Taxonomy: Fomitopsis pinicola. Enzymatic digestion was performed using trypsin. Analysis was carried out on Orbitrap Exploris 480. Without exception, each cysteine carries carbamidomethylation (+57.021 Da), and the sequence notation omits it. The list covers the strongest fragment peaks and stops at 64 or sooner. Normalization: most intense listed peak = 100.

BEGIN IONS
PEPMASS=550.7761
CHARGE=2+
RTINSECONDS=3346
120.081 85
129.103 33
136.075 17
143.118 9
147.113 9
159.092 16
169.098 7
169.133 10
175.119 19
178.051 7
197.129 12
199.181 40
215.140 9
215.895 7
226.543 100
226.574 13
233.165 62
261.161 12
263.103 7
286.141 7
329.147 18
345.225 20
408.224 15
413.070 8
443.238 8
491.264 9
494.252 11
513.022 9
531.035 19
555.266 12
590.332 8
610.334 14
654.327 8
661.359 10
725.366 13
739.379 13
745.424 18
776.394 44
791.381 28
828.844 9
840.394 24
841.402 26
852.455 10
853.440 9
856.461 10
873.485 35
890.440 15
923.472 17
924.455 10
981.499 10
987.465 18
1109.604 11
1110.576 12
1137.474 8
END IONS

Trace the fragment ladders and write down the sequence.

In neutral form, the 2+ precursor at m/z 550.7761 has a mass of 1099.538 Da.

The y ions, taken from the C-terminus, build up from water plus a proton (19.018):
y1 147.113: +128.095 = K
y3 408.224: +261.111 = a gap that may be F + N (this step gives no order)
y4 555.266: +147.042 = M(+15.99)
y5 654.327: +99.061 = V
y6 725.366: +71.039 = A
y7 840.394: +115.028 = D
y8 987.465: +147.071 = F
Delta (MH+ - last y): 113.08 = L/I

Result: LFDAVM[Oxidation]<261.111>K, incomplete where a mass is shown. Any L could be I.

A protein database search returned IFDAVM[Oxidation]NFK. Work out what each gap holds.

261.111: NF, 261.111 by calculation
The peptide's calculated mass is 1099.537 Da.

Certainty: 0.99
Peak identities: {"Imm-F": 120.081, "y(1)-H2O+": 129.103, "y(1)+": 147.113, "a(2)+": 233.165, "b(2)+": 261.161, "internal DAV": 286.141, "y(3)+": 408.224, "y(4)-CH4SO+": 491.264, "y(4)+": 555.266, "y(5)-CH4SO+": 590.332, "y(5)+": 654.327, "y(6)+": 725.366, "y(7)-CH4SO+": 776.394, "y(7)+": 840.394, "y(7)+ 13C": 841.402, "b(8)-CH4SO+": 890.440, "y(8)+": 987.465}
Probably mixed in: VNDVIKEIESYGRK/3 at m/z 550.63, with b(3)+ 329.147, y(5)+ 610.334, y(6)+ 739.379, y(7)+ 852.455, y(8)+ 981.499, y(9)+ 1109.604